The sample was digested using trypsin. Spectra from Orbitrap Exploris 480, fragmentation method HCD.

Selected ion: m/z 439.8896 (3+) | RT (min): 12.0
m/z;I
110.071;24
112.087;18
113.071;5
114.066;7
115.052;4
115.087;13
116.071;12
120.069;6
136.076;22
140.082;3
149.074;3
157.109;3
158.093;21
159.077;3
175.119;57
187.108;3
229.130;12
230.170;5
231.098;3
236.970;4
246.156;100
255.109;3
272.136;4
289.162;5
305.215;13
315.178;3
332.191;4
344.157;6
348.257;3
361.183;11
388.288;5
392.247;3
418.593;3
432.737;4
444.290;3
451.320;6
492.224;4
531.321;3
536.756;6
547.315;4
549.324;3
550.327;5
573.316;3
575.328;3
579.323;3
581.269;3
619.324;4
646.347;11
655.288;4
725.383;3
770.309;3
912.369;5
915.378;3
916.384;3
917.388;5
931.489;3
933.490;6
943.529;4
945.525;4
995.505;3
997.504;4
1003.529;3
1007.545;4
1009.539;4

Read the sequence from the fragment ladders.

With a charge of 3+, the precursor at m/z 439.8896 amounts to 1316.647 Da as a neutral molecule.

y-ion ladder, read starting at the C-terminus, from H2O plus a proton (19.018):
y1 175.119: +156.101 = R
y2 246.156: +71.037 = A
y3 361.183: +115.027 = tentatively D
y4 492.224: +131.041 = M
y5 655.288: +163.064 = Y
y6 770.309: +115.021 = D
Gap between the last y ion and the whole peptide (MH+): 547.35 = a gap that fits R + S, after taking off the terminal +304.21 (order open)

Putting the steps together: <gap 547.35>DYM<gap 115.027>AR. This is not a full sequence.

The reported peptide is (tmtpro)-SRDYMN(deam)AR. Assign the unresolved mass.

(tmtpro)-SR weighs 547.340, for the gap of 547.35.
N(deam) weighs 115.027, for the gap of 115.027.
Peptide mass: 1316.647 Da (calculated).

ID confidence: almost certain
Fragment matches:
246.156 y2
175.119 y1
136.076 imm(Y)
158.093 y1-NH3
112.087 imm(R-NH3)
305.215 cleaved tag
229.130 y2-NH3
361.183 y3
646.347 b3-NH3
344.157 y3-NH3
536.756 b6²⁺
655.288 y5
492.224 y4
272.136 int RD
332.191 b3²⁺
770.309 y6
157.109 y1-H2O
531.321 b2-NH3
392.247 b1